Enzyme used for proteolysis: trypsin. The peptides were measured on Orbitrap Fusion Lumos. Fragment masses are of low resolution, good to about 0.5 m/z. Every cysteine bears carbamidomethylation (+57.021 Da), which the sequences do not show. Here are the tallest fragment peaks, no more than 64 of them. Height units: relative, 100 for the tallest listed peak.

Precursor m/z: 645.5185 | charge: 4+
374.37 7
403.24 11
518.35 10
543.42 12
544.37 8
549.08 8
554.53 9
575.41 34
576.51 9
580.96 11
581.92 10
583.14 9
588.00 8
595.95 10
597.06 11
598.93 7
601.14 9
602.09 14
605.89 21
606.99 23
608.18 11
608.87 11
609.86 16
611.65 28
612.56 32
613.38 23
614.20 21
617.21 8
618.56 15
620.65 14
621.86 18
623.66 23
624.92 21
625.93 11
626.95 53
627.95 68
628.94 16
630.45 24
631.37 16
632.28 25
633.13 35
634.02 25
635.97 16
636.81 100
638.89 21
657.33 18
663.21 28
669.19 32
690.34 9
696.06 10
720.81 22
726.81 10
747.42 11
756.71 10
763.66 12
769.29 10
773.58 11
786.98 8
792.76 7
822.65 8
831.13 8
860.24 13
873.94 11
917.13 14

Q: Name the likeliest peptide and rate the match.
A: QALEEKEKDDDDEDGDGDGDGAAGK
ID confidence: confident

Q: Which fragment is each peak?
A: y9²⁺ at 374.37; y5 at 403.24; y6 at 518.35; y7 at 575.41; y7 iso1 at 576.51; y19³⁺ at 627.95; b18³⁺ at 669.19; y8 at 690.34; y9 at 747.42; b13²⁺ at 773.58; b23³⁺ at 792.76; b14²⁺ at 831.13; b16²⁺ at 917.13

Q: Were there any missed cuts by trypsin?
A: The missed-cleavage count is 2, with no cut after K6 and K8.

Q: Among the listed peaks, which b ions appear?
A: b13, b14, b16, b18 and b23.

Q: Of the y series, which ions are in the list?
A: y5, y6, y7, y8, y9 and y19.

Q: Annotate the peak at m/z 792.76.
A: It is b23³⁺ at m/z 792.76: the first 23 residues (QALEEKEKDDDDEDGDGDGDGAA), charge 3+.